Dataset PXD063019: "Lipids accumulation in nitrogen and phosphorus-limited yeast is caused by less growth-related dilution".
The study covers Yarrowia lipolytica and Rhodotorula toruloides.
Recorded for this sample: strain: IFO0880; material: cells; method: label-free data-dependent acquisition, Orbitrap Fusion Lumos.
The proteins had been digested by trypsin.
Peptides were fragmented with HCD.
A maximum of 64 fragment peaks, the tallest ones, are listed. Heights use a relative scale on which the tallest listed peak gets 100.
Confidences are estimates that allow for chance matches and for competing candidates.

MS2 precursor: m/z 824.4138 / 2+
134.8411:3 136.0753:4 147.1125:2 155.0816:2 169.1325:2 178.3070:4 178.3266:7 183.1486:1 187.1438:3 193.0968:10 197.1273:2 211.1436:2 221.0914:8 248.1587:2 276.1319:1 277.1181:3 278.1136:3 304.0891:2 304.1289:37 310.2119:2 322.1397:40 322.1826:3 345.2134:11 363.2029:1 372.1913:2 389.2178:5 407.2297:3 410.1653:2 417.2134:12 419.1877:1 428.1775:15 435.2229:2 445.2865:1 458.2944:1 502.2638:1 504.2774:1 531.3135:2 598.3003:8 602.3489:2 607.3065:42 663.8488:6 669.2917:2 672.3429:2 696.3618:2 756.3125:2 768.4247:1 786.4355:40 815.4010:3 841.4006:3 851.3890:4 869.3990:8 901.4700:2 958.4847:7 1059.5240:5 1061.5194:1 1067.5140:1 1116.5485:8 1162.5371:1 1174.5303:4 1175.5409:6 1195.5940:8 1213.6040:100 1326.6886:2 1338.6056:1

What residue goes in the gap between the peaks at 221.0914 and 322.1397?
The gap equals 101.0483 and corresponds to threonine (T), which has a residue mass of 101.0477.

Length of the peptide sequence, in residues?
17 amino acid residues.

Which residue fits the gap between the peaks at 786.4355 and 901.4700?
Gap 115.0345: aspartate (D), residue mass 115.0269.

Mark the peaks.
y1 at 147.1125, y2 at 248.1587, y3 at 345.2134, y4 at 458.2944, y6 at 602.3489, y8 at 786.4355, y9 at 901.4700, y10 at 958.4847, y11 at 1059.5240, y12 at 1116.5485, y13 at 1213.6040, y13^2+ at 607.3065, y14 at 1326.6886, y14^2+ at 663.8488, b2 at 221.0914, b3 at 322.1397, b4 at 435.2229, y8-H2O at 768.4247, y13-H2O at 1195.5940, y13-H2O^2+ at 598.3003, b3-H2O at 304.1289, b4-H2O at 417.2134, a2 at 193.0968, a4 at 407.2297, p-H2O^2+ at 815.4010, internal PG at 155.0816, internal LP-CO at 183.1486, internal LP at 211.1436, internal PGTGD at 428.1775, immonium Y at 136.0753

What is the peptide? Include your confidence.
GYTLPGTGDPSGSLPTK (99%)

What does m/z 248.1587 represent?
Peak m/z 248.1587 -> y2: the last 2 residues (TK), charge 1+.

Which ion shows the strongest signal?
The signal at m/z 1213.6040 is annotated y13: the last 13 residues (PGTGDPSGSLPTK), charge 1+.

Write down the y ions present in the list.
y1, y2, y3, y4, y6, y8, y9, y10, y11, y12, y13 and y14.

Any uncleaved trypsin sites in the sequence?
There are none.